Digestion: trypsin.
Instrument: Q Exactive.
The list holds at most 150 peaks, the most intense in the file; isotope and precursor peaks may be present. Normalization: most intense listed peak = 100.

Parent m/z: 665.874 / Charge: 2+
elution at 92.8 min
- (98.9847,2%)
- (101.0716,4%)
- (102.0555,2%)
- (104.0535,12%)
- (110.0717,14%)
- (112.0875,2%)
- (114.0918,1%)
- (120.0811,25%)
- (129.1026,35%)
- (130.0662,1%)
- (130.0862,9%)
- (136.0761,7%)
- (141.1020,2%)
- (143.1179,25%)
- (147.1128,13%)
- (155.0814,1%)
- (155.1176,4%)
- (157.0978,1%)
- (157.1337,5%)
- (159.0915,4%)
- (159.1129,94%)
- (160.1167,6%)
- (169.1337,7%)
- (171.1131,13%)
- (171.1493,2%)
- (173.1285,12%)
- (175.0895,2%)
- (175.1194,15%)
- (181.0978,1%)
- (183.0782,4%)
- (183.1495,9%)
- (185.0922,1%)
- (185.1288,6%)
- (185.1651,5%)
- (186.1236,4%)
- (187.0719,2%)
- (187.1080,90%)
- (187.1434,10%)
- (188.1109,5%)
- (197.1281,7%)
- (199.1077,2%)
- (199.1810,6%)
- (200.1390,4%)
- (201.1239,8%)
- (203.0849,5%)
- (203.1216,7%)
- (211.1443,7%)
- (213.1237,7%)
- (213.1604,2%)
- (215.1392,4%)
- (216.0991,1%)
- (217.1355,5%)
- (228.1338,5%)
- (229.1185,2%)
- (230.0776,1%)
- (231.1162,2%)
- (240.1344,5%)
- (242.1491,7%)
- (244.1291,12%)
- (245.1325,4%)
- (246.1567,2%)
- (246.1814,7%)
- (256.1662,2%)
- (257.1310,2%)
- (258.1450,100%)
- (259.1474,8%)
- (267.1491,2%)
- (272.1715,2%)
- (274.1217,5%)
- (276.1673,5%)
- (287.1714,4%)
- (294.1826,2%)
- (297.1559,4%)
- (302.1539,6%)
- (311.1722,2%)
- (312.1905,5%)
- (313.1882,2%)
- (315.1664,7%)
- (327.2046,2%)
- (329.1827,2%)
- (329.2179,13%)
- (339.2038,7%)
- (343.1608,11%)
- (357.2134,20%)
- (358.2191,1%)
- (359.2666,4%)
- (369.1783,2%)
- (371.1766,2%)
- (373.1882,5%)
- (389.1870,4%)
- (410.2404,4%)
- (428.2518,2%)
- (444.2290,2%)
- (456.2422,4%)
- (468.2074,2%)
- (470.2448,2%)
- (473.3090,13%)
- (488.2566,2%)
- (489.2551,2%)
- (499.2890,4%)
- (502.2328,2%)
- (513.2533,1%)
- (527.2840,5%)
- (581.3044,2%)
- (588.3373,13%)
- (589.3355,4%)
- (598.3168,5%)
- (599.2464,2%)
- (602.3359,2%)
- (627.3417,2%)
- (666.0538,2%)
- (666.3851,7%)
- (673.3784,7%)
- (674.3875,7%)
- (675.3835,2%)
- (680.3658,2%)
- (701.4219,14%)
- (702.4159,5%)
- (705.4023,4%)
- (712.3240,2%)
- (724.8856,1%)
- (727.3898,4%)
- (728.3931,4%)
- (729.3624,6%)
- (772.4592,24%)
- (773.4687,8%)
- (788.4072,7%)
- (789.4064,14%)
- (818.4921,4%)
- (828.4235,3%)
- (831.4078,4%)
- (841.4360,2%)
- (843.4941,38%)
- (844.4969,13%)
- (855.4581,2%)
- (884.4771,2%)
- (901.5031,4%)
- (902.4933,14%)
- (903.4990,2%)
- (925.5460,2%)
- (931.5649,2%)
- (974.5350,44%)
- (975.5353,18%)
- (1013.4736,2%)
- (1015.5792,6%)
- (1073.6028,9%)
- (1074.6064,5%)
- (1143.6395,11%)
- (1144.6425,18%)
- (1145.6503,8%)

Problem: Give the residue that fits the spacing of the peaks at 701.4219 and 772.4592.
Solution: The residue mass of alanine (A) is 71.0371, which matches the gap of 71.0373.

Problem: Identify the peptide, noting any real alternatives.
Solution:
- SVAVMAALDNLVK (prob. 99%)

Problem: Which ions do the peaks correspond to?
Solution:
104.0535,immonium M
129.1026,y1-H2O+
130.0862,y1-NH3+
143.1179,internal VA-CO
147.1128,y1+
157.1337,internal AL-CO
159.1129,a2+
160.1167,a2+ M+1
171.1131,internal VA
175.0895,internal MA-CO
185.1288,internal AL
185.1651,internal LV-CO
187.1080,b2+
188.1109,b2+ M+1
200.1390,internal NL-CO
201.1239,internal LD-CO
203.0849,internal MA
203.1216,internal VM-CO
213.1604,internal LV
228.1338,internal NL
229.1185,internal LD
230.0776,internal DN
231.1162,internal VM
240.1344,b3-H2O+
246.1814,y2+
256.1662,internal AAL
258.1450,b3+
259.1474,b3+ M+1
274.1217,internal MAA
302.1539,internal AVM
327.2046,internal NLV
329.2179,a4+
339.2038,b4-H2O+
343.1608,internal LDN
357.2134,b4+
358.2191,b4+ M+1
359.2666,y3+
373.1882,internal AVMA
456.2422,internal LDNL
470.2448,b5-H2O+
473.3090,y4+
488.2566,b5+
489.2551,b5+ M+1
588.3373,y5+
589.3355,y5+ M+1
701.4219,y6+
772.4592,y7+
773.4687,y7+ M+1
843.4941,y8+
844.4969,y8+ M+1
974.5350,y9+
975.5353,y9+ M+1
1073.6028,y10+
1074.6064,y10+ M+1
1144.6425,y11+
1145.6503,y11+ M+1